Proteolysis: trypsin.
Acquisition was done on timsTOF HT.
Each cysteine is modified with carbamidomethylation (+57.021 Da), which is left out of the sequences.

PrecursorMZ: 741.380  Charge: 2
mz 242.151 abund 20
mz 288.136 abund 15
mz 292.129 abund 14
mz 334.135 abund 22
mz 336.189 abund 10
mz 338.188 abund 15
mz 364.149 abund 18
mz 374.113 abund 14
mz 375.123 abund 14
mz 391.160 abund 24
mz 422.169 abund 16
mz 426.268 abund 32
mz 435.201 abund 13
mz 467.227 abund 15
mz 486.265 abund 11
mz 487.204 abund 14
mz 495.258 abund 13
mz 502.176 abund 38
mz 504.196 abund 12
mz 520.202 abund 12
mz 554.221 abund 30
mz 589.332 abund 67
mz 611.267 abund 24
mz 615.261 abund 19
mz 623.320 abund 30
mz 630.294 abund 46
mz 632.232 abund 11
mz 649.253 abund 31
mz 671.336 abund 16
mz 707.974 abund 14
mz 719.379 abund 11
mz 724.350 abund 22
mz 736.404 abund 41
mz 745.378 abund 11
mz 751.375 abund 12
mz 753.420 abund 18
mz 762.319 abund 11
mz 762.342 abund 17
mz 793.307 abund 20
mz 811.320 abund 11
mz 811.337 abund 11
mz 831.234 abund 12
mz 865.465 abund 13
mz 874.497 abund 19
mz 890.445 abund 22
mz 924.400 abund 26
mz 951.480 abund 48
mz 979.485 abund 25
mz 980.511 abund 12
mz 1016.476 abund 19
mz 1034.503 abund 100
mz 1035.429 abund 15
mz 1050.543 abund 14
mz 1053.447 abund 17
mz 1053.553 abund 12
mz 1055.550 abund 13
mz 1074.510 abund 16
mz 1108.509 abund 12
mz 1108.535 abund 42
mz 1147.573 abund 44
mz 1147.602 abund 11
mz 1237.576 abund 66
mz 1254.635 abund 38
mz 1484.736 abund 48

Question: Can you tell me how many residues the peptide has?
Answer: A total of 12 residues.

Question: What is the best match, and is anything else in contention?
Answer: AIIQYFQDEELI
Chance of being right: 99%
Close rivals: none close

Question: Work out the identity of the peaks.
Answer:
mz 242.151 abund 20 unknown
mz 288.136 abund 15 unknown
mz 292.129 abund 14 unknown
mz 334.135 abund 22 unknown
mz 336.189 abund 10 unknown
mz 338.188 abund 15 unknown
mz 364.149 abund 18 unknown
mz 374.113 abund 14 unknown
mz 375.123 abund 14 unknown
mz 391.160 abund 24 unknown
mz 422.169 abund 16 unknown
mz 426.268 abund 32 b4
mz 435.201 abund 13 unknown
mz 467.227 abund 15 unknown
mz 486.265 abund 11 unknown
mz 487.204 abund 14 unknown
mz 495.258 abund 13 unknown
mz 502.176 abund 38 unknown
mz 504.196 abund 12 unknown
mz 520.202 abund 12 unknown
mz 554.221 abund 30 unknown
mz 589.332 abund 67 b5
mz 611.267 abund 24 unknown
mz 615.261 abund 19 unknown
mz 623.320 abund 30 unknown
mz 630.294 abund 46 unknown
mz 632.232 abund 11 unknown
mz 649.253 abund 31 unknown
mz 671.336 abund 16 unknown
mz 707.974 abund 14 unknown
mz 719.379 abund 11 b6-NH3
mz 724.350 abund 22 unknown
mz 736.404 abund 41 b6
mz 745.378 abund 11 unknown
mz 751.375 abund 12 unknown
mz 753.420 abund 18 unknown
mz 762.319 abund 11 unknown
mz 762.342 abund 17 unknown
mz 793.307 abund 20 unknown
mz 811.320 abund 11 unknown
mz 811.337 abund 11 unknown
mz 831.234 abund 12 unknown
mz 865.465 abund 13 unknown
mz 874.497 abund 19 unknown
mz 890.445 abund 22 unknown
mz 924.400 abund 26 unknown
mz 951.480 abund 48 unknown
mz 979.485 abund 25 b8
mz 980.511 abund 12 unknown
mz 1016.476 abund 19 unknown
mz 1034.503 abund 100 unknown
mz 1035.429 abund 15 unknown
mz 1050.543 abund 14 unknown
mz 1053.447 abund 17 unknown
mz 1053.553 abund 12 unknown
mz 1055.550 abund 13 unknown
mz 1074.510 abund 16 unknown
mz 1108.509 abund 12 unknown
mz 1108.535 abund 42 b9
mz 1147.573 abund 44 unknown
mz 1147.602 abund 11 unknown
mz 1237.576 abund 66 b10
mz 1254.635 abund 38 unknown
mz 1484.736 abund 48 unknown

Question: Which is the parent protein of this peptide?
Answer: Uncharacterized protein (D1632_03075, A0A3M7LFK8), residues 102 to 113 (shared; other genes: 1).

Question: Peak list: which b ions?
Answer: b4, b5, b6, b8, b9 and b10.